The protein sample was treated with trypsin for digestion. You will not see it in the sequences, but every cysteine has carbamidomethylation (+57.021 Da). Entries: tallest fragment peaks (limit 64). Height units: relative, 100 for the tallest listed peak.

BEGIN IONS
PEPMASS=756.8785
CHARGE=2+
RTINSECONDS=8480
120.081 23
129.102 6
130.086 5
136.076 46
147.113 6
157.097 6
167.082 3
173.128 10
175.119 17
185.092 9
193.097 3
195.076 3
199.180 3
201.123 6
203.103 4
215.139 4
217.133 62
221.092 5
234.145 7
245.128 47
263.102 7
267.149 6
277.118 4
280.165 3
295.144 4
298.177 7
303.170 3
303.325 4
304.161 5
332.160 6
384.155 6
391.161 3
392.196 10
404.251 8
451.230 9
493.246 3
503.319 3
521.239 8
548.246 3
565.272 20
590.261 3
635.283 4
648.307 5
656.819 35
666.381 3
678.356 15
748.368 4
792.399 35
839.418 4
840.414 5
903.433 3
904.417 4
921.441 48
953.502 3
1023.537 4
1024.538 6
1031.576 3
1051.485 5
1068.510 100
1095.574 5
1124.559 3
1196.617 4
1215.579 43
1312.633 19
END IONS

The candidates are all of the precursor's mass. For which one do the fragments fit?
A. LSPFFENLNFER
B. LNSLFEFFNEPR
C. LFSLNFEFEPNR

Option A. b and y ions matched: 13 for A, 1 for B and 1 for C.

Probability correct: 99%
Annotation:
120.081: Imm-F
157.097: internal SP-CO
167.082: internal SP-H2O
173.128: a2
175.119: y1
185.092: internal SP
201.123: b2
217.133: internal PF-CO
245.128: internal PF
267.149: internal FF-CO
277.118: internal FE
280.165: b3-H2O
295.144: internal FF
298.177: b3
304.161: y2
332.160: internal SPF
391.161: internal FEN
392.196: internal PFF
451.230: y3
521.239: internal PFFE
548.246: y4-NH3
565.272: y4
635.283: internal PFFEN
648.307: y10-NH3²⁺
656.819: y10²⁺
678.356: y5
748.368: parent-NH3²⁺
792.399: y6
903.433: y7-H2O
904.417: y7-NH3
921.441: y7
1051.485: y8-NH3
1068.510: y8
1215.579: y9
1312.633: y10